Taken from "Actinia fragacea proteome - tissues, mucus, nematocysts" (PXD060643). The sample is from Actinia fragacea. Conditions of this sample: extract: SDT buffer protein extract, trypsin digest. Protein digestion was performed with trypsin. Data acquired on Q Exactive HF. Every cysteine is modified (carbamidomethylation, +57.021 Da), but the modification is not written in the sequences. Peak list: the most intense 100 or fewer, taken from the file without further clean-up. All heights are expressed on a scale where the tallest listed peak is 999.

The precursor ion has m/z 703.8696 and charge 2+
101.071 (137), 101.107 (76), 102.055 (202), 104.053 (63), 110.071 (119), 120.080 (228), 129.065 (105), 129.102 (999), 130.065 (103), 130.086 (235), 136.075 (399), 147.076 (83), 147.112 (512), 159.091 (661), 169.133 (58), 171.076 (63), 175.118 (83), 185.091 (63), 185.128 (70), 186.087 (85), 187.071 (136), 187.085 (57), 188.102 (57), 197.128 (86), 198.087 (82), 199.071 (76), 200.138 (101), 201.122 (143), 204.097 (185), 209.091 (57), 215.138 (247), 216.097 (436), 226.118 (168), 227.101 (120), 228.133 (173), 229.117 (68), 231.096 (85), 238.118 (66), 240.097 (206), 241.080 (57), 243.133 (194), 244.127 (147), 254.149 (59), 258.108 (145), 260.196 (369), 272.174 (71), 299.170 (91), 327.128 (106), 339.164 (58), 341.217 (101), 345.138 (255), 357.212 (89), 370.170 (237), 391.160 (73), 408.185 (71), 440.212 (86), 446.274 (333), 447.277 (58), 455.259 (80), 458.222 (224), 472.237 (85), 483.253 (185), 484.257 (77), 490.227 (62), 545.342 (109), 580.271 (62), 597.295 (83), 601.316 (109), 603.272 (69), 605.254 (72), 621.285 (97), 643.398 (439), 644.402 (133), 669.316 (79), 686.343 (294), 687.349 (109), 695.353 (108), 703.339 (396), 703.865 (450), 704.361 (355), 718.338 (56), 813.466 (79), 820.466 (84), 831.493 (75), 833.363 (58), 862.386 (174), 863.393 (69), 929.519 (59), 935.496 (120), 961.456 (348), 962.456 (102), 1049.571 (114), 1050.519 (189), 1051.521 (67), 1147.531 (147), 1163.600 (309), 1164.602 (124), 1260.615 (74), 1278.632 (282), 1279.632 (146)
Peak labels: 147.112 = y1 +K, 260.196 = y2 +L, 446.274 = y3 +W, 545.342 = y4 +V, 820.466 = y6 +FQ, 935.496 = y7 +D, 1050.519 = y8 +D, 1163.600 = y9 +L, 1278.632 = y10 +D, 244.127 = b2 +KD, 357.212 = b3 +L, 472.237 = b4 +D, 862.386 = b7 +DFQ, 961.456 = b8 +V, 1147.531 = b9 +W, 1260.615 = b10 +L, 129.102 = y1-H2O, 130.086 = y1-NH3, 226.118 = b2-H2O, 227.101 = b2-NH3, 101.107 = a1, 695.353 = precursor-NH3^2+, 703.865 = precursor^2+, 391.160 = internal DFQ, 490.227 = internal DFQV, 101.071 = immonium Q, 120.080 = immonium F, 159.091 = immonium W, 447.277 = y3 M+1, 704.361 = precursor^2+ M+1, 863.393 = b7 M+1, 962.456 = b8 M+1, 1051.521 = y8 M+1, 1164.602 = y9 M+1, 1279.632 = y10 M+1
Putative peptide: KDLDDFQVWLK, very strong, 99%
Modifications: none
Precursor error: +0.3 ppm
Backbone bonds with an ion: 9 of 10
Neutral mass: 1405.725 Da